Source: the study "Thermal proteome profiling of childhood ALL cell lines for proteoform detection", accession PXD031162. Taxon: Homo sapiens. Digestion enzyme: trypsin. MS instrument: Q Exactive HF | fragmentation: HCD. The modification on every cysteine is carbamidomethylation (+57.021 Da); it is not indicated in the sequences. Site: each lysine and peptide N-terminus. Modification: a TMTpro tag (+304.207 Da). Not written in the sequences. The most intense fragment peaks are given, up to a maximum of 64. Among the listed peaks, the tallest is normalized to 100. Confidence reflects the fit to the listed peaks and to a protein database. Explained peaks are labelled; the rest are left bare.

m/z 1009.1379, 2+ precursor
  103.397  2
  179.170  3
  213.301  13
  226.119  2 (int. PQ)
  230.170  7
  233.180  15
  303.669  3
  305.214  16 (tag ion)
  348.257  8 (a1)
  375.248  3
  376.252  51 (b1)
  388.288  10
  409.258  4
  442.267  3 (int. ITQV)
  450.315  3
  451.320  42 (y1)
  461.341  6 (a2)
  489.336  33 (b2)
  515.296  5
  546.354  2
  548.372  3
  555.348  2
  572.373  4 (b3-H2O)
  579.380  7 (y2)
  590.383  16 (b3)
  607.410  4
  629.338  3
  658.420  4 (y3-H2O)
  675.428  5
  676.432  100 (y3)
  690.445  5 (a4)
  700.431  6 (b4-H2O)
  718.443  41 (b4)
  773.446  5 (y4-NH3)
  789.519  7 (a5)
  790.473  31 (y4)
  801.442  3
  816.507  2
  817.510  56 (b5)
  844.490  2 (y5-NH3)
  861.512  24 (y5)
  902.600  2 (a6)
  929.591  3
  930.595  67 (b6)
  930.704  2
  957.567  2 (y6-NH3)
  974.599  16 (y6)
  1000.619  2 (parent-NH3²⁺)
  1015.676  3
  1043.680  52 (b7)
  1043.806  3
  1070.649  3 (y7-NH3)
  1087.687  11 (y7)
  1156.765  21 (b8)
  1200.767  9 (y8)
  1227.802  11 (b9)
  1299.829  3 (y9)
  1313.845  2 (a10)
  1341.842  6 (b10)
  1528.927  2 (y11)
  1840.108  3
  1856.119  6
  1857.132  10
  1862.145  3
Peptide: AITQVLLLANPQK
ID confidence: secure, 99%
Mods: only the fixed ones | Calculated monoisotopic mass: 2016.2592 Da | Matched intensity: 85% | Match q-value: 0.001 | Observed mass: 2016.261 Da